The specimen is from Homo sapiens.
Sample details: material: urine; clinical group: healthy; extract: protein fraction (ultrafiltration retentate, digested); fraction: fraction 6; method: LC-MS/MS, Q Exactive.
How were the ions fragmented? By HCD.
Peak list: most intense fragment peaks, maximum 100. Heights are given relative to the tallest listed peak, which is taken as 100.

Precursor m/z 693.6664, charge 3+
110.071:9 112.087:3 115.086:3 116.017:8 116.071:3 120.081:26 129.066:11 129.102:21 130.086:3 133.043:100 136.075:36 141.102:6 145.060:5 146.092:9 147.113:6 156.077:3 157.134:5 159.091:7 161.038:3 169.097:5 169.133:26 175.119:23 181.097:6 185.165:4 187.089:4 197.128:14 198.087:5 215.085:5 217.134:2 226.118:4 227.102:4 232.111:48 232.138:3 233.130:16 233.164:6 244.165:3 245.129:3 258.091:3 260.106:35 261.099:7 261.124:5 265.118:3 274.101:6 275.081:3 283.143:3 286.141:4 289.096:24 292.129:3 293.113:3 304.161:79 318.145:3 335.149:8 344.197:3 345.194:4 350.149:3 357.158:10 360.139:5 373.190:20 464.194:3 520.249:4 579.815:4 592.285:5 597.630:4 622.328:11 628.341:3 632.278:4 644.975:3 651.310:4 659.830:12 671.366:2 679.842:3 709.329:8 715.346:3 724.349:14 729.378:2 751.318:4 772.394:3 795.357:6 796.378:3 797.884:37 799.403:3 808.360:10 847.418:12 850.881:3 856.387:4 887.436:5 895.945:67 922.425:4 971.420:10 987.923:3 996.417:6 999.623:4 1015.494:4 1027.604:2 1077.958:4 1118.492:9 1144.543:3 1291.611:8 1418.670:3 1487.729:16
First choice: GAC(+57.02)PVFEC(+57.02)GNVVLRTDER [99%]
Formula: C86H139N27O29S2 | Theoretical neutral mass: 2077.9673 Da | Explained intensity: 45% | Taxon: Homo sapiens | Stretches of unproven order: G1-A2, G9-D16
Peak identities: 112.09 [imm R-NH3] | 120.08 [imm F] | 129.07 [b(2)+] | 133.04 [imm C(cam)] | 175.12 [y(1)+] | 261.10 [a(3)+] | 289.10 [b(3)+] | 304.16 [y(2)+] | 344.20 [internal PVF] | 357.16 [internal C(+57.02)PV] | 579.82 [y(10)++] | 597.63 [y(15)+++] | 651.31 [y(11)-NH3++] | 659.83 [y(11)++] | 715.35 [y(12)-H2O++] | 724.35 [y(12)++] | 772.39 [y(6)-NH3+] | 797.88 [y(13)++] | 847.42 [y(14)++] | 887.44 [y(15)-NH3++] | 895.95 [y(15)++]